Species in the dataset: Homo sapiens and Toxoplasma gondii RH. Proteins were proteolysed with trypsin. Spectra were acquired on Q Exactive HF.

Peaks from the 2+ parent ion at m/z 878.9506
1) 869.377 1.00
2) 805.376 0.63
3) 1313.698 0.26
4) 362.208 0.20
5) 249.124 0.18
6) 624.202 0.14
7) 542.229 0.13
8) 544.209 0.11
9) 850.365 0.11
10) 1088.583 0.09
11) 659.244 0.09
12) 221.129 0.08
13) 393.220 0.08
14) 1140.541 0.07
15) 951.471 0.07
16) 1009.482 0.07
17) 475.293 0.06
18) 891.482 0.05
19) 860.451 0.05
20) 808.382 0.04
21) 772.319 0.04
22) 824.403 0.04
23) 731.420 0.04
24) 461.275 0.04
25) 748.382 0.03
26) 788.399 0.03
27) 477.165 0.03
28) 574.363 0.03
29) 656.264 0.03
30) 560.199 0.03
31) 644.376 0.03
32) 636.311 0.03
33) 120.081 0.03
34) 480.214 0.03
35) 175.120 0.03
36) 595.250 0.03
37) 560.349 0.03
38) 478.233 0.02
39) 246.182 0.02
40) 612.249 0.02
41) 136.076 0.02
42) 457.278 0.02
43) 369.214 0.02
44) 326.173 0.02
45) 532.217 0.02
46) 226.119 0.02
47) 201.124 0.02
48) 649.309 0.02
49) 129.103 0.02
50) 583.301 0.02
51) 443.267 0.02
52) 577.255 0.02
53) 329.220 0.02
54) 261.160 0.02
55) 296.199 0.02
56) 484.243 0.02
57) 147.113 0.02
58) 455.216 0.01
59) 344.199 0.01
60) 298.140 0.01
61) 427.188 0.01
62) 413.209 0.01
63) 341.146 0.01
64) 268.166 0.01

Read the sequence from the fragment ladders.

Precursor at m/z 878.9506 and 2+, hence neutral mass 1755.887 Da.

Starting from water plus a proton (19.018), the y series reads from the C-terminus:
y1 147.113: +128.095 = K
y2 246.182: +99.069 = V
y3 393.220: +147.038 = M(+15.99)
y4 544.209: +150.989 = C(+47.98)
y5 659.244: +115.035 = D
y6 772.319: +113.075 = L/I
y7 869.377: +97.058 = P
Intact peptide (MH+) less the final y ion: 887.52 = unidentified residues

b fragments, read from the N-terminus, starting with one proton (1.007):
b2 249.124: +248.117 = a mass that would fit F + T
b3 362.208: +113.084 = L/I
b4 475.293: +113.085 = L/I
b5 574.363: +99.070 = V

b 574.363 plus y 869.377 differs from the neutral mass plus two protons by 314.16 = a mass that would fit K + W

Combined: {248.117}LLV{314.16}PLDC(+47.98)M(+15.99)VK. These steps give only the mass of each gap. L stands for leucine or isoleucine, which have the same mass.

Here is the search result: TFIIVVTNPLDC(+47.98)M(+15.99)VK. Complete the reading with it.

TF weighs 248.116, for the gap of 248.117.
VTN weighs 314.159, for the gap of 314.16.
The whole peptide comes to 1755.879 Da, against 1755.887 measured.

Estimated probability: 0.90
Ions assigned: 869.377: y7 | 805.376: y7-CH4SO | 362.208: b3 | 249.124: b2 | 624.202: int. PLDC(+47.98)M(+15.99) | 544.209: y4 | 659.244: y5 | 221.129: a2 | 393.220: y3 | 475.293: b4 | 772.319: y6 | 477.165: int. PLDC(+47.98) | 574.363: b5 | 120.081: Imm-F | 480.214: y4-CH4SO | 246.182: y2 | 457.278: b4-H2O | 326.173: int. PLD | 201.124: int. VT | 129.103: y1-H2O | 329.220: y3-CH4SO | 261.160: int. FI | 147.113: y1 | 344.199: b3-H2O